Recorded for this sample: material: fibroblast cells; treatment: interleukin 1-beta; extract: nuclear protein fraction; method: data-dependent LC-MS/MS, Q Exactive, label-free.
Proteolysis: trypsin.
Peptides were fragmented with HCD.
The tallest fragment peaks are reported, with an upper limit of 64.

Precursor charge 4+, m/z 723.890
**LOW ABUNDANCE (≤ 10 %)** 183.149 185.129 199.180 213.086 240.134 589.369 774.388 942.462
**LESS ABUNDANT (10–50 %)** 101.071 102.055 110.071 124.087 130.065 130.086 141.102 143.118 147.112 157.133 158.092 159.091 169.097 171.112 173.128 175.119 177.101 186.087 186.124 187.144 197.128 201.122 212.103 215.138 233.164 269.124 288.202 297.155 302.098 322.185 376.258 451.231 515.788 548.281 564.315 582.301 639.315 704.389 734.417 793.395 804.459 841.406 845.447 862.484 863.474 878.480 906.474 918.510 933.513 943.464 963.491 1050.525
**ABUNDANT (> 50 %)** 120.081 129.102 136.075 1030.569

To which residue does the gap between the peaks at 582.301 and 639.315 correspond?
Gap 57.014: glycine (G), residue mass 57.021.

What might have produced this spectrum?
(pyro)-QTVNRGPGLGSTQGQTIALPAQGLIEFR - confident

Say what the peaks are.
101.071: Q immonium
102.055: E immonium
120.081: F immonium
141.102: int. PA-CO
143.118: int. GL-CO
157.133: int. IA-CO
158.092: y1-NH3
169.097: int. PA
171.112: int. GL
173.128: int. TV-CO
175.119: y1
185.129: int. IA
186.087: int. QG
187.144: int. TI-CO
197.128: int. TI-H2O
201.122: int. TV
212.103: int. GPG
213.086: b2
215.138: int. TI
297.155: int. PAQ
322.185: y2
451.231: y3
515.788: y9²⁺
564.315: y4
582.301: b5
639.315: b6
734.417: y6
774.388: b16-H2O²⁺
793.395: b8
845.447: y7-NH3
862.484: y7
878.480: a9
906.474: b9
933.513: y8
963.491: b10
1030.569: y9
1050.525: b11